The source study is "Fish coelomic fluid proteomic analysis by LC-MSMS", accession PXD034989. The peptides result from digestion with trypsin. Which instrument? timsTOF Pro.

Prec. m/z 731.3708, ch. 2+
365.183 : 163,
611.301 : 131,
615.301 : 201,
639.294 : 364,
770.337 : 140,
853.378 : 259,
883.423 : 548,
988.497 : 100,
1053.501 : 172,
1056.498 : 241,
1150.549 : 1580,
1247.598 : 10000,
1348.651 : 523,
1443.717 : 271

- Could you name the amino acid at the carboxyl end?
  It is lysine (K).

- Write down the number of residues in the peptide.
  Residues: 13.

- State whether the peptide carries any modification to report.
  No reportable modification.

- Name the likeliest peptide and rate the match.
  * ITPPSLEDMLMSK - near certain

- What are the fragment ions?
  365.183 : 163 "y3",
611.301 : 131 "unassigned",
615.301 : 201 "y11-H2O^2+",
639.294 : 364 "internal PPSLED",
770.337 : 140 "unassigned",
853.378 : 259 "y7",
883.423 : 548 "unassigned",
988.497 : 100 "unassigned",
1053.501 : 172 "y9",
1056.498 : 241 "unassigned",
1150.549 : 1580 "y10",
1247.598 : 10000 "y11",
1348.651 : 523 "y12",
1443.717 : 271 "unassigned"

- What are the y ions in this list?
  y3, y7, y9, y10, y11 and y12.

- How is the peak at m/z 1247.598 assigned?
  The signal at m/z 1247.598 corresponds to y11, namely the last 11 residues (PPSLEDMLMSK), charge 1+.

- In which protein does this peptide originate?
  Ig-like domain-containing protein (A0A673XTB1, Salmo trutta), residues 369 to 381; number of other genes with the same peptide: 2.

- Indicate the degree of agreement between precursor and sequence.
  Theoretical m/z = 731.3700, thus error = +1.1 ppm.